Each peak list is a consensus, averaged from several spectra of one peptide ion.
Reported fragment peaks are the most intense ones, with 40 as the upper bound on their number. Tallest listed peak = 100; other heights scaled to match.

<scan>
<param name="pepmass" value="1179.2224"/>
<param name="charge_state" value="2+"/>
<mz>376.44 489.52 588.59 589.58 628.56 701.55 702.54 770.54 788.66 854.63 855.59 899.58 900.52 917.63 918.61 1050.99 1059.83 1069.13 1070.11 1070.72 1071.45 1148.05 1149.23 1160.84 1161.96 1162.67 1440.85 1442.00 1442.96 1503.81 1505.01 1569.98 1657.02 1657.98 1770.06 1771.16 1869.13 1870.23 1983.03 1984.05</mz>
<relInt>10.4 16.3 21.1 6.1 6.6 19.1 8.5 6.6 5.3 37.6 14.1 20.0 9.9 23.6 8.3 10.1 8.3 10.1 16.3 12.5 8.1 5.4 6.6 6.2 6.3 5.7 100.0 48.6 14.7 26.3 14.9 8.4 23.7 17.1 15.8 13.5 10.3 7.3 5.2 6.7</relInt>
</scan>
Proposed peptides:
* [+304.2054]-AIVISEPGK[+304.2054]PEVLQLR (0.99)
PTMs: an iTRAQ 8-plex tag on the N-terminus and an iTRAQ 8-plex tag on K9 | Elemental formula: C93[13C]14H185N27[15N]2O29 | Theoretical neutral mass: 2356.4303 Da | Share of listed intensity explained: 82%
Peak labels: y5 = 628.56; y7 = 854.63; y10 = 1440.85; y11 = 1569.98; y12 = 1657.02; y13 = 1770.06; y14 = 1869.13; b1 = 376.44; b2 = 489.52; b3 = 588.59; b4 = 701.55; b5 = 788.66; b6 = 917.63; b8 = 1071.45; b9 = 1503.81; b5-H2O = 770.54; b6-H2O = 899.58; b3 isotope = 589.58; b4 isotope = 702.54; y7 isotope = 855.59; b6-H2O isotope = 900.52; b6 isotope = 918.61; y10 isotope = 1442.00; b9 isotope = 1505.01; y12 isotope = 1657.98; y13 isotope = 1771.16; y14 isotope = 1870.23

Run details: Species: Arabidopsis thaliana. Fragmentation | CID. The fragment scans are low resolution (about ±0.5 m/z).